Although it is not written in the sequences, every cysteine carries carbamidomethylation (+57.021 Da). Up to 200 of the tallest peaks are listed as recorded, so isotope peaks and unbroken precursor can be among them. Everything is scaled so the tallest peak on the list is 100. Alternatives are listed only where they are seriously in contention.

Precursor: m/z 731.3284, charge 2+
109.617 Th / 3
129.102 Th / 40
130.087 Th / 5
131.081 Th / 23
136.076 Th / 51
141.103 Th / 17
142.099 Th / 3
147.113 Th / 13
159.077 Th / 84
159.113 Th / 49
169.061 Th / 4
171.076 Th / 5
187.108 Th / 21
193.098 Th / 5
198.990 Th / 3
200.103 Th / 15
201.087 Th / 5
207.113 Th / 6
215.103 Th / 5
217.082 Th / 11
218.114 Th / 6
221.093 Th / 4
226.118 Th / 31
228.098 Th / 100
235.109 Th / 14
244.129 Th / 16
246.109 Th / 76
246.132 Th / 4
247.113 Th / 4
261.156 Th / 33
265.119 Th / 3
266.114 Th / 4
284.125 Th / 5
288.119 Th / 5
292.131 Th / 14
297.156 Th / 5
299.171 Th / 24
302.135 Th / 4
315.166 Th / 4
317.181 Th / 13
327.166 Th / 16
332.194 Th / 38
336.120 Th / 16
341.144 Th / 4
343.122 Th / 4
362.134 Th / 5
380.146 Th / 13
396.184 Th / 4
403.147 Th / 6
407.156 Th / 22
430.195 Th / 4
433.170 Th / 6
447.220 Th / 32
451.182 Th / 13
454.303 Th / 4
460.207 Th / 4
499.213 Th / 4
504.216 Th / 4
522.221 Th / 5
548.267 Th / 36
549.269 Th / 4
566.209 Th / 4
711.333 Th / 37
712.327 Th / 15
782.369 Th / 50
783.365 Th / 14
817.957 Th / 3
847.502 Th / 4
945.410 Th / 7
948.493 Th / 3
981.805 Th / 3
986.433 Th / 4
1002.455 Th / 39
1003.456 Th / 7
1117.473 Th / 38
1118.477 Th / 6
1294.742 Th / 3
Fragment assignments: 147.113: y1 +K, 261.156: y2 +N, 332.194: y3 +A, 447.220: y4 +D, 548.267: y5 +T, 711.333: y6 +Y, 782.369: y7 +A, 1002.455: y9 +GY, 1117.473: y10 +D, 159.077: b2 +TG, 246.109: b3 +S, 460.207: b5 +VD, 129.102: y1-H2O, 130.087: y1-NH3, 244.129: y2-NH3, 315.166: y3-NH3, 430.195: y4-NH3, 228.098: b3-H2O, 327.166: b4-H2O, 499.213: b6-H2O, 131.081: a2, 218.114: a3, 159.113: internal-SV-CO, 187.108: internal-SV, 193.098: internal-GY-CO, 207.113: internal-YA-CO, 215.103: internal-VD, 217.082: internal-TD, 221.093: internal-GY, 235.109: internal-YA, 265.119: internal-YT, 284.125: internal-SVD-H2O, 288.119: internal-TDA, 292.131: internal-GYA, 302.135: internal-SVD, 336.120: internal-DGY, 362.134: internal-YTD-H2O, 380.146: internal-YTD, 407.156: internal-DGYA, 451.182: internal-AYTD, 136.076: immonium Y, 247.113: b3 13C, 549.269: y5 13C, 1003.456: y9 13C, 1118.477: y10 13C
Putative peptide: TGSVDGYAYTDANK - near certain, 99%
Mods: none | Molecular formula: C62H92N16O25 | Monoisotopic mass: 1460.6420 Da | Intensity explained: 81% | Backbone bonds with an ion: 11 of 13 | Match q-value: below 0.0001 | Protein match: Cytochrome c (cyc-1, P00048) | Taxon: Neurospora crassa | Measured neutral mass: 1460.642 Da

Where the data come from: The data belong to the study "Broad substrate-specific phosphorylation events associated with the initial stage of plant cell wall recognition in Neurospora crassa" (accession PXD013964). Sample from Neurospora crassa. The sample: strain: FGSC 2489; genotype: wild type; medium: Vogel's salts, pre-grown on 2% sucrose; treatment: D-galacturonic acid + L-rhamnose; dose: 1 mM each; time: 2 minute. Proteins were cut into peptides with trypsin. The peptides were measured on Q Exactive.